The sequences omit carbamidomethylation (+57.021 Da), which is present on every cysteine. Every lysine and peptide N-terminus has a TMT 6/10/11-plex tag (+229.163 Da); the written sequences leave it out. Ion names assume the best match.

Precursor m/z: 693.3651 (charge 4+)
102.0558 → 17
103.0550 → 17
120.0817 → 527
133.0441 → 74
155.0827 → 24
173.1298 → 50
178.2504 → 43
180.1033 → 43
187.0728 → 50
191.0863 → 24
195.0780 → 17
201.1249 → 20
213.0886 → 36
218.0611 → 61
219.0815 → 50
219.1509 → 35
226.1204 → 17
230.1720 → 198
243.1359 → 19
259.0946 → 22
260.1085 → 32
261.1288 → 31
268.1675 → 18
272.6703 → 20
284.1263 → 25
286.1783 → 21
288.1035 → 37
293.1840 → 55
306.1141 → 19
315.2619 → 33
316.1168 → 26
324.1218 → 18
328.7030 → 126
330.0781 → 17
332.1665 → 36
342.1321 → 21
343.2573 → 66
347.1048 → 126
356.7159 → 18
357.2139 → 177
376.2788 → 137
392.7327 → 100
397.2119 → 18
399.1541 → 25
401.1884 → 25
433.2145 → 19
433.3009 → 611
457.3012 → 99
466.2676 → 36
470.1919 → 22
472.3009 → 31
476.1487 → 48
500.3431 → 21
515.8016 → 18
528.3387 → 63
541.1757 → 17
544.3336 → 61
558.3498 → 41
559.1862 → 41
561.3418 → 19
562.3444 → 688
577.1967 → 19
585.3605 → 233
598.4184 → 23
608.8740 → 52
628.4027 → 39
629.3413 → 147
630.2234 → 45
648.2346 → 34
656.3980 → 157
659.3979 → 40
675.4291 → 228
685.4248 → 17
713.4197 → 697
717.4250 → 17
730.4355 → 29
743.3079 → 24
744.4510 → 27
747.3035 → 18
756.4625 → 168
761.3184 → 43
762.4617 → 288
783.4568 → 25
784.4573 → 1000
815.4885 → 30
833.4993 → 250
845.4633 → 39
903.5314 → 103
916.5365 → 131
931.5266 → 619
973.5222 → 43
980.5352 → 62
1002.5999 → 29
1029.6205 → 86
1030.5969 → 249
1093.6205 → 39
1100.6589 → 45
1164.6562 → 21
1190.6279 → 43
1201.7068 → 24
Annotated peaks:
- 102.0558: E immonium
- 120.0817: F immonium
- 133.0441: C(cam) immonium
- 173.1298: int. SI-CO
- 187.0728: int. GE
- 191.0863: int. M[+15.9949]A-CO
- 201.1249: int. SI
- 218.0611: int. CG
- 219.0815: int. M[+15.9949]A
- 230.1720: intact tag
- 243.1359: int. IE
- 259.0946: int. EE
- 260.1085: int. VC
- 261.1288: int. LM[+15.9949]
- 268.1675: int. TAL-H2O
- 272.6703: y3-H2O 2+
- 286.1783: int. TAL
- 288.1035: int. M[+15.9949]AS-H2O
- 306.1141: int. M[+15.9949]AS
- 315.2619: a1
- 316.1168: int. GEE
- 332.1665: int. ALM[+15.9949]
- 343.2573: b1
- 347.1048: int. CGE
- 376.2788: y1
- 433.2145: int. TALM[+15.9949]
- 433.3009: y2
- 457.3012: b2
- 476.1487: int. CGEE
- 500.3431: a3
- 528.3387: b3
- 544.3336: y3-H2O
- 562.3444: y3
- 585.3605: b4
- 628.4027: a5
- 656.3980: b5
- 675.4291: y4
- 685.4248: a6
- 713.4197: b6
- 744.4510: y5-H2O
- 756.4625: a7
- 762.4617: y5
- 784.4573: b7
- 815.4885: y6-H2O
- 833.4993: y6
- 903.5314: a8
- 916.5365: y7-CH4SO
- 931.5266: b8
- 980.5352: y7
- 1002.5999: a9
- 1029.6205: y8-CH4SO
- 1030.5969: b9
- 1093.6205: y8
- 1100.6589: y9-CH4SO
- 1164.6562: y9
- 1190.6279: b10
- 1201.7068: y10-CH4SO
Putative peptide: INAGAGAFVCGEETALM[+15.9949]ASIEGK
Match probability: 99%
Modifications: oxidation on M17 | Elemental formula: C113[13C]8H198N28[15N]2O39S2 | Precursor error: +8.3 ppm | Intensity explained: 82% | Bond coverage: 19 of 22 | Species: Desulfitobacterium hafniense | Neutral mass: 2769.431 Da | Order not shown by the fragments: G11-T14

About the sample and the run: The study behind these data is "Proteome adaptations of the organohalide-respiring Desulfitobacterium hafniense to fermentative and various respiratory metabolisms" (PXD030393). This sample is of Desulfitobacterium hafniense DCB-2 origin. Experimental condition: strain: DCB-2; material: cells; extract: OFF-Gel peptide fraction; fraction: 01. Proteolytic enzyme: trypsin. MS instrument: Orbitrap Fusion Lumos | fragmentation: HCD.